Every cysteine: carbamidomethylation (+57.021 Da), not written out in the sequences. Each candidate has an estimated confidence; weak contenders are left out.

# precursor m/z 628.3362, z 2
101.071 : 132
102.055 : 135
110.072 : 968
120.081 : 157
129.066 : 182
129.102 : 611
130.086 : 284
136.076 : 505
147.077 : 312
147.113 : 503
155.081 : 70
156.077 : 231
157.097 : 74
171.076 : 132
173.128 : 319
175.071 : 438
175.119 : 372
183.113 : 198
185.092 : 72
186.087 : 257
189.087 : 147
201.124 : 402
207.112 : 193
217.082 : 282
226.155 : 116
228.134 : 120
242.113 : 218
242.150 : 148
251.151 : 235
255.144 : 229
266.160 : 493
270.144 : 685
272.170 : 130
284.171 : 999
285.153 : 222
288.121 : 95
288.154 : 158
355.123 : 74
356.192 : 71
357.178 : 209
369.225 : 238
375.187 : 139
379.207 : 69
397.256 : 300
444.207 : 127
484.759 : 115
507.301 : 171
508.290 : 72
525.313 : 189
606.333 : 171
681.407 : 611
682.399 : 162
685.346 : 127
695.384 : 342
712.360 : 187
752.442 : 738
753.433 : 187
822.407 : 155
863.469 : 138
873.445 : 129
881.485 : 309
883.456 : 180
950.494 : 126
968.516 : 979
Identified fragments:
| m/z | ion |
|---|---|
| 284.17 | y2 |
| 968.52 | y9 |
| 110.07 | imm(H) |
| 752.44 | y7 |
| 270.14 | b3-H2O |
| 129.10 | y1-H2O |
| 681.41 | y6 |
| 147.11 | y1 |
| 266.16 | y2-H2O |
| 175.07 | b2 |
| 201.12 | int. SI |
| 173.13 | int. SI-CO |
| 147.08 | a2 |
| 881.49 | y8 |
| 397.26 | y3 |
| 130.09 | y1-NH3 |
| 217.08 | int. SE |
| 251.15 | int. IH |
| 285.15 | int. GVQ |
| 357.18 | b4-H2O |
| 183.11 | int. SI-H2O |
| 525.31 | y4 |
| 129.07 | int. AG |
| 507.30 | y4-H2O |
| 288.15 | b3 |
| 242.15 | int. QI |
| 189.09 | int. SE-CO |
| 375.19 | b4 |
| 863.47 | y8-H2O |
| 102.06 | imm(E) |
| 101.07 | imm(Q) |
| 950.49 | y9-H2O |
| 228.13 | int. VQ |
| 484.76 | y9++ |
| 288.12 | int. SEA |
| 157.10 | int. GV |
| 508.29 | y4-NH3 |
| 356.19 | int. AGVQ |
| 379.21 | int. QIH |
Potential peptides:
1) SSISEAGVQIHK: confident
Molecular formula: C53H90N16O19
Mass error: +0.8 ppm
Explained intensity: 72%
Bonds covered: 9 of 11
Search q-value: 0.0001
Protein's organism: Neurospora crassa

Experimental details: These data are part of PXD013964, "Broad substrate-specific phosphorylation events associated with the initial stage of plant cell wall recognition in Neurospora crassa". The biological material was derived from Neurospora crassa. Conditions of this sample: strain: FGSC 2489; genotype: wild type; medium: Vogel's salts, pre-grown on 2% sucrose; treatment: glucomannodextrins; dose: 2 mM; time: 2 minute. Proteolysis: trypsin. Acquired on Q Exactive.